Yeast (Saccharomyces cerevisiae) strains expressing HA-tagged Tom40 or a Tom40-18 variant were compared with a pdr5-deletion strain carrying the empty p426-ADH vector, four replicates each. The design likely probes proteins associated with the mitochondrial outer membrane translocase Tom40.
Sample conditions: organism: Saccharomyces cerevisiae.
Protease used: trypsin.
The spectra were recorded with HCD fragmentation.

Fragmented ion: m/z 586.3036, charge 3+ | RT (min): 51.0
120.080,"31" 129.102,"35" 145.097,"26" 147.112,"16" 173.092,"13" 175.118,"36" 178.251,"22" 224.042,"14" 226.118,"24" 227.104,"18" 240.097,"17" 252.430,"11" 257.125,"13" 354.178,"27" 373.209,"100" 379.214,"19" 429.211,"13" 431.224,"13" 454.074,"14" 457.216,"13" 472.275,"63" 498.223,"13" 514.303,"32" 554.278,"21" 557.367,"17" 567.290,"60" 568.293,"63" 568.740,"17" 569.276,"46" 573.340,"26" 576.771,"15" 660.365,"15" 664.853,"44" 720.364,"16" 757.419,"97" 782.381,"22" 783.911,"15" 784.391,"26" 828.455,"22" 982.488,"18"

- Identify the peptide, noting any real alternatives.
  TAQQPQQFAPSPSNKK, 0.99

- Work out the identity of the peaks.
  120.080 [F immonium] | 129.102 [y1-H2O] | 145.097 [a2] | 147.112 [y1] | 173.092 [b2] | 354.178 [internal QQP] | 379.214 [y7++] | 429.211 [b4] | 573.340 [y5] | 660.365 [y6] | 664.853 [y12++] | 720.364 [y13-NH3++] | 757.419 [y7] | 782.381 [b7] | 783.911 [y14-H2O++] | 784.391 [y14-NH3++] | 828.455 [y8] | 982.488 [b9-H2O]

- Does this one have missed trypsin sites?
  1 missed: after K15.

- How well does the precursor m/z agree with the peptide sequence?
  By calculation the m/z is 586.3041, which means an error of -0.8 ppm.